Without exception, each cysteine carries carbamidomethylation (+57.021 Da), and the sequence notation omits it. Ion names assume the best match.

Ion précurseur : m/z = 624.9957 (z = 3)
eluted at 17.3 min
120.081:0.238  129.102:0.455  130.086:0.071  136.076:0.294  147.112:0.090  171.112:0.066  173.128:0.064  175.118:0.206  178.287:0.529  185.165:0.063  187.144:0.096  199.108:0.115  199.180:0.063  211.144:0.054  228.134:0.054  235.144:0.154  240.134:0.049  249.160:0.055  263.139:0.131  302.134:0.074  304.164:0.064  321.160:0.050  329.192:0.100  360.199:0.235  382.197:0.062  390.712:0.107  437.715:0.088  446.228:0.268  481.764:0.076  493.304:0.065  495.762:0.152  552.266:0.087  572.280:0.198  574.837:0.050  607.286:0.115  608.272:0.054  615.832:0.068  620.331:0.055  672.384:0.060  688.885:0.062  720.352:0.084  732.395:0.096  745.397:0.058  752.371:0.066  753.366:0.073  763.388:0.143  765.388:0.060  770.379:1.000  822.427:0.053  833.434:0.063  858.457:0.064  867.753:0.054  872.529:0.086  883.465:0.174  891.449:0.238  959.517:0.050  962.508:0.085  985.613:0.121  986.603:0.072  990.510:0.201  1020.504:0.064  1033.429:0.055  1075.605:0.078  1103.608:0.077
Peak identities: y1 175.118 | y3 360.199 | y5 572.280 | y7 770.379 | y8 883.465 | b6 763.388 | b6++ 382.197 | b7 891.449 | b7++ 446.228 | b8 990.510 | b8++ 495.762 | b9 1103.608 | y7-H2O 752.371 | b7-NH3++ 437.715 | a9 1075.605 | int PT-CO 171.112 | int PT 199.108 | int LP 211.144 | int QV 228.134 | immonium F 120.081
Putative peptide: FFRSPQQVLPTPDGQR
Estimated confidence: 0.90
Modified residues: none; Molecular formula: C84H129N25O24; Calculated monoisotopic mass: 1871.9642 Da; Precursor mass error: +0.6 ppm; Bond coverage: 7 of 15; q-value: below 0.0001; Protein match: NADPH:adrenodoxin oxidoreductase, mitochondrial (Fdxr, Q61578); Residues: 310-325; Organism: Mus musculus; Residues whose order the peaks leave open: F1-Q6, P10-T11, P12-D13, G14-Q15

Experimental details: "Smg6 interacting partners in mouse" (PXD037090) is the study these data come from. Species of origin: Mus musculus. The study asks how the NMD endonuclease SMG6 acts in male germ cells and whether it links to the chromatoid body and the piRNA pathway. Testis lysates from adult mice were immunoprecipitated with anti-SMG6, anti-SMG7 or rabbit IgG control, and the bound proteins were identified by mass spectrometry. The sample: material: chromatoid body from testis; genotype: Smg6 germ-cell conditional knockout (Ngn3-Cre); extract: DDX4 immunoprecipitation (chromatoid body isolation). The protease used was trypsin. The instrument was LTQ Orbitrap Elite, and the fragmentation method was HCD.